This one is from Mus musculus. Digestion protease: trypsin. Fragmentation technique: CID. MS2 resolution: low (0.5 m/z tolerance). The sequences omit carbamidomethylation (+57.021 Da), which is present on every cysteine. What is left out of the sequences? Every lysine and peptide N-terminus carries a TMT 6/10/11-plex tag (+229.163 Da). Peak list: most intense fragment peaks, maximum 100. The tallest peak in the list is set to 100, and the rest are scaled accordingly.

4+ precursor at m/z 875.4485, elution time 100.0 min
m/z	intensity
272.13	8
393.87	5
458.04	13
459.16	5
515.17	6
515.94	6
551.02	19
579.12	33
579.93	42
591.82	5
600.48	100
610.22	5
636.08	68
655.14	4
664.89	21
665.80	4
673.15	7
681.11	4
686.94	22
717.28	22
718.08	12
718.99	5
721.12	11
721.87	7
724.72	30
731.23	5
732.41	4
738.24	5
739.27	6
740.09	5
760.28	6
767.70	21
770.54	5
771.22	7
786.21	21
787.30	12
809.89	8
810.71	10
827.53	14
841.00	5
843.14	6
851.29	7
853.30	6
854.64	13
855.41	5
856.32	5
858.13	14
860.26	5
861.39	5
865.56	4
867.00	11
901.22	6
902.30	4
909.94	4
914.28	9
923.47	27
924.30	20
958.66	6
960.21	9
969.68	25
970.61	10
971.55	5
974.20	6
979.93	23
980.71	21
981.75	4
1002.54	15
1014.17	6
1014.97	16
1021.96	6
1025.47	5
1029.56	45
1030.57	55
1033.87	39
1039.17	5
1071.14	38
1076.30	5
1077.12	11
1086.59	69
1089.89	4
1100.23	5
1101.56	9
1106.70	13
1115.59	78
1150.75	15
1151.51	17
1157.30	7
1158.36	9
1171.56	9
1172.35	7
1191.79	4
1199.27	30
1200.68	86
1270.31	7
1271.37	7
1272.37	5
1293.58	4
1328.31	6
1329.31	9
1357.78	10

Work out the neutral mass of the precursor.
Taking the proton mass 1.00728 off the m/z and then multiplying by 4 gives 3497.765 Da.

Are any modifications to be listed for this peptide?
Negative.

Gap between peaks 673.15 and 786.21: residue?
The two peaks differ by 113.06; this matches leucine or isoleucine (L/I), residue mass 113.08.

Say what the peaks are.
y2 +PR at 272.13; y6 at 731.23; y7 +E at 860.26; y8 +N at 974.20; y10 +PQ at 1199.27; y10++ at 600.48; y11 +E at 1328.31; y11++ at 664.89; y12++ +I at 721.12; y14++ +LV at 827.53; y17++ +GQV at 969.68; y18++ +Q at 1033.87; y20++ +LY at 1171.56; b4 at 673.15; b5 +I at 786.21; b6 +Q at 914.28; b9 +DAG at 1157.30; b9++ at 579.12; b13++ at 809.89; b15++ +QV at 923.47; b16++ +L at 979.93; b17++ +V at 1029.56; b18++ +I at 1086.59; b19++ +E at 1150.75; y7-NH3 at 843.14; b4-H2O at 655.14; b18-H2O++ at 1077.12; y3 or b2 at 458.04; b5 iso1 at 787.30

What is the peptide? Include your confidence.
LDNTIQDAGLYQGQVLVIEPQNEDGTWPR [99%]